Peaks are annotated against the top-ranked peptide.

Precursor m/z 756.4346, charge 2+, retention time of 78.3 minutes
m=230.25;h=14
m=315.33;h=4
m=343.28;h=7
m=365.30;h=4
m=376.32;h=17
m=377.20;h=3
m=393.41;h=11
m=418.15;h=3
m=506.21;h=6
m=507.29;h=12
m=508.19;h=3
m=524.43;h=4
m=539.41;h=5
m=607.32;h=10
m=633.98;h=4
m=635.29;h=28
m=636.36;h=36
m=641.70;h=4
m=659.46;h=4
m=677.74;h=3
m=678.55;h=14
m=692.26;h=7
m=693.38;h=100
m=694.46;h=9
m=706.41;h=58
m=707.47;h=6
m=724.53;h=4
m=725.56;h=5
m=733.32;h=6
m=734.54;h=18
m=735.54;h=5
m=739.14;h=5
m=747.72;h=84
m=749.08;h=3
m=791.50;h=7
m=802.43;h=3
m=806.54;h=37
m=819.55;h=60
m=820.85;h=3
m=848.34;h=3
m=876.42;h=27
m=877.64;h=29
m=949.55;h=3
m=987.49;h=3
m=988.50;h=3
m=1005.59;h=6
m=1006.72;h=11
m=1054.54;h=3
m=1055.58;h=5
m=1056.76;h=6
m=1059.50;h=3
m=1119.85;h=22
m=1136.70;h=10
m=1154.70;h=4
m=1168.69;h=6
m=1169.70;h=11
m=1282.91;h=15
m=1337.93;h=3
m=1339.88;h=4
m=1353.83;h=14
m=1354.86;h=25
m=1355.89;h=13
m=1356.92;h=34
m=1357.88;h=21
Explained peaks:
| m/z | ion |
|---|---|
| 376.32 | y1 +K[+229.1629] |
| 539.41 | y2 +Y |
| 636.36 | y3 +P |
| 693.38 | y4 +G |
| 806.54 | y5 +I |
| 877.64 | y6 +A |
| 1005.59 | y7 +Q |
| 1119.85 | y8 +N |
| 393.41 | b1 +[+229.1629]-Y |
| 507.29 | b2 +N |
| 635.29 | b3 +Q |
| 706.41 | b4 +A |
| 819.55 | b5 +I |
| 876.42 | b6 +G |
| 1136.70 | b8 +PY |
| 802.43 | b5-NH3 |
| 365.30 | a1 |
| 607.32 | a3 |
| 791.50 | a5 |
| 747.72 | parent-H2O++ |
| 377.20 | y1 M+1 |
| 508.19 | b2 M+1 |
| 694.46 | y4 M+1 |
| 707.47 | b4 M+1 |
Sequence: [+229.1629]-YNQAIGPYK[+229.1629], 0.99
PTMs: a TMT 6/10/11-plex tag on the N-terminus and a TMT 6/10/11-plex tag on K9 | Monoisotopic mass: 1510.8550 Da | Explained intensity: 65% | Observed mass: 1510.855 Da | Cleavage: one end was not made by the enzyme | Order taken from the database: none

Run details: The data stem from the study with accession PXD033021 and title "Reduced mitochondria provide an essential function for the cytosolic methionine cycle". The biological source of the sample is Paratrimastix pyriformis. Sample conditions: material: cells; tmt channels: differential centrifugation subcellular fractions (LOPIT). Digest: trypsin. Mass spectrometer Orbitrap Fusion, fragmentation CID. MS2 resolution: low (0.5 m/z tolerance).